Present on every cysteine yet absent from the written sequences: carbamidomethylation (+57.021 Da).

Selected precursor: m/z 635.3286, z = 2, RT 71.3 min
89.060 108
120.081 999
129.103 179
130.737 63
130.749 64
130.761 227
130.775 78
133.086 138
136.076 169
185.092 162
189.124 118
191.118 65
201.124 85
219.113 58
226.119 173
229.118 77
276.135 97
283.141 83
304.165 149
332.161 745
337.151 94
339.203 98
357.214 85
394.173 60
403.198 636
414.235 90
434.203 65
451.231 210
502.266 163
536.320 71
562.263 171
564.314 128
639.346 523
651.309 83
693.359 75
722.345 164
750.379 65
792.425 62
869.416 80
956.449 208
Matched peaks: {"189.124": "y2+", "357.214": "y4+", "414.235": "y5+", "639.346": "y7+", "185.092": "b2+", "332.161": "b3+", "403.198": "b4+", "502.266": "b5+", "339.203": "y4-H2O+", "750.379": "y8-H2O+", "304.165": "a3+", "191.118": "AF-CO internal", "201.124": "VE-CO internal", "219.113": "AF internal", "226.119": "PQ internal", "229.118": "VE internal", "283.141": "PQG internal", "451.231": "PQGPA internal", "564.314": "PQGPAL internal", "120.081": "F immonium"}
Proposed peptides:
  (+42.01)-AAFAVEPQGPALG (prob. 0.99)
Mods: acetylation on the N-terminus
Error: +2.0 ppm
Share of listed intensity explained: 68%
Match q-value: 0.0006
Protein's organism: Homo sapiens

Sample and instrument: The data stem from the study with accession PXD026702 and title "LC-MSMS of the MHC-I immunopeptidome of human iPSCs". The sample is from Homo sapiens. Sample conditions: strain: Fibro-iPSC; material: cells; treatment: untreated; extract: MHC class I immunoprecipitation (W6/32). Was there a digestion step? No, the peptides were measured without protease treatment. Acquisition instrument: Q Exactive HF.